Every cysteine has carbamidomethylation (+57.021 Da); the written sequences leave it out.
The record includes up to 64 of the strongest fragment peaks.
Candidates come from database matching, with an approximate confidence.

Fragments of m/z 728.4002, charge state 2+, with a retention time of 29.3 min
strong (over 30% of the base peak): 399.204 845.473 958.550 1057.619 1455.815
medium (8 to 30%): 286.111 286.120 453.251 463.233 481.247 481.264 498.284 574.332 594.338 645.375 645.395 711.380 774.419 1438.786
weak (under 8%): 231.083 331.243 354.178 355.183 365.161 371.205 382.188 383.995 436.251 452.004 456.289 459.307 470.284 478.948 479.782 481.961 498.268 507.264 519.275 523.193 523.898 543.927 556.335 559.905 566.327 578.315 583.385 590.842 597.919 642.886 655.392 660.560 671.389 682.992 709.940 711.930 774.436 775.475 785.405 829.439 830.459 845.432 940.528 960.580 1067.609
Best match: NGNLVLAEADGRVK
Estimated confidence: very high
Elemental formula: C61H106N20O21 | Monoisotopic mass: 1454.7841 Da | Precursor error: +1.2 ppm | Backbone bonds with an ion: 10 of 13 | Precursor neutral mass: 1454.786 Da | Order taken from the database: G11-K14
Labelled peaks:
prec	1455.815
y9	958.550
y10	1057.619
b4	399.204
y7	774.419
y6	645.375
b5-17	481.247
b6-17	594.338
b3	286.111
y5	574.332
y4	459.307
y12^2+	642.886
a4	371.205
y8	845.432
y9-18	940.528
b5	498.268
y5-18	556.335
y9^2+	479.782
y13^2+	671.389

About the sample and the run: The sample derives from Arabidopsis thaliana. The sample: material: seedlings; time: 10 days; extract: anti-GFP immunoprecipitation. Enzyme: trypsin. MS/MS on timsTOF Pro, fragmentation by CID.